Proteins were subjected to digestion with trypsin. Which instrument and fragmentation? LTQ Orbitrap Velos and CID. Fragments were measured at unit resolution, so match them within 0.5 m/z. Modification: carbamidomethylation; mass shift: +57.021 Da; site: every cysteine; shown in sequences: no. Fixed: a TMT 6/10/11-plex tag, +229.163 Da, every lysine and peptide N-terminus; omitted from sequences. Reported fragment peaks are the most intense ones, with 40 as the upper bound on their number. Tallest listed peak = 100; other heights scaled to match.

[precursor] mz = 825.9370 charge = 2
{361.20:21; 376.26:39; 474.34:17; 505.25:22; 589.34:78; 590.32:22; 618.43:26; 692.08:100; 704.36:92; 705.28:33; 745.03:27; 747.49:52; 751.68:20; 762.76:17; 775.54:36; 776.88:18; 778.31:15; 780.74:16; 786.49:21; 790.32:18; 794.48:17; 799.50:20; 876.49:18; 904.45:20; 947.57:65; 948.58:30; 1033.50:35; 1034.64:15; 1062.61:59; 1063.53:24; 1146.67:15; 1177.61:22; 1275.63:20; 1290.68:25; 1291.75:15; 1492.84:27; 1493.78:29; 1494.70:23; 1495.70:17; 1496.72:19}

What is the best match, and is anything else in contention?
MLDDAEEIEK - very strong, 99%

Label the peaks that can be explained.
mz,ion
361.20,b1
376.26,y1
474.34,b2
505.25,y2
589.34,b3
590.32,b3 iso1
618.43,y3
704.36,b4
705.28,b4 iso1
747.49,y4
775.54,b5
876.49,y5
904.45,b6
947.57,y6
948.58,y6 iso1
1033.50,b7
1034.64,b7 iso1
1062.61,y7
1063.53,y7 iso1
1146.67,b8
1177.61,y8
1275.63,b9
1290.68,y9
1291.75,y9 iso1

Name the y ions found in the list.
y1, y2, y3, y4, y5, y6, y7, y8 and y9.

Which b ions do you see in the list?
b1, b2, b3, b4, b5, b6, b7, b8 and b9.

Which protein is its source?
methionine--tRNA ligase (PCAL00307_LOCUS13405, A0A7S4E9B1), residues 366 to 375 (other genes whose proteins hold it: 2).

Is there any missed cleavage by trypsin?
None were missed.